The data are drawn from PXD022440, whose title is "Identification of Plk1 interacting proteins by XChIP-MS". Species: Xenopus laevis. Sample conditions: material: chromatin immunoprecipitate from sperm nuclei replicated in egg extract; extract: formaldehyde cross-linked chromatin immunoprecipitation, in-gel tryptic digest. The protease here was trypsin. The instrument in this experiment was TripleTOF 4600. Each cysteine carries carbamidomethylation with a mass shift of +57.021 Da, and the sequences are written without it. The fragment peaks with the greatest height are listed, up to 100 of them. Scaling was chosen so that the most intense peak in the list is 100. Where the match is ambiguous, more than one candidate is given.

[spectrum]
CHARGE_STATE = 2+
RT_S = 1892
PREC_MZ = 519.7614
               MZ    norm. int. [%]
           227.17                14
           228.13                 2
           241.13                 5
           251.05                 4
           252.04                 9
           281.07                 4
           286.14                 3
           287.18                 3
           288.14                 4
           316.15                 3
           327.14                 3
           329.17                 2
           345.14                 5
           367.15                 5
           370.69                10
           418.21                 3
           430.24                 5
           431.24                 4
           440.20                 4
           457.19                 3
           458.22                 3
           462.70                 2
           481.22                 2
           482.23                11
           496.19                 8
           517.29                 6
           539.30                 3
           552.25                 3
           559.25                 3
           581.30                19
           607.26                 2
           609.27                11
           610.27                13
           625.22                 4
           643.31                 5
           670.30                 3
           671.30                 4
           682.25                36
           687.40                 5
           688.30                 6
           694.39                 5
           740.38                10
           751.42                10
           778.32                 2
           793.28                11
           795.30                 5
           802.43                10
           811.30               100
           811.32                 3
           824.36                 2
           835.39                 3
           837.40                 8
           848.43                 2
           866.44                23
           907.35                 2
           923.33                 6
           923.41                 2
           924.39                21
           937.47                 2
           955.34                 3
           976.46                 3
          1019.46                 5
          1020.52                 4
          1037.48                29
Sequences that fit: {"TADGIVSTM(+15.99)K": "90%"}
Mods: oxidation on M9
Elemental formula: C42H75N11O17S
Monoisotopic mass: 1037.5063 Da
Mass error: +1.9 ppm
Protein's organism: Xenopus laevis
Residues whose order the peaks leave open: D3-G4, S7-K10
Ion assignments: 482.23 (y4); 581.30 (y5); 694.39 (y6); 866.44 (y8); 937.47 (y9); 345.14 (b4); 458.22 (b5); 802.43 (y8-CH4SO); 848.43 (y8-H2O)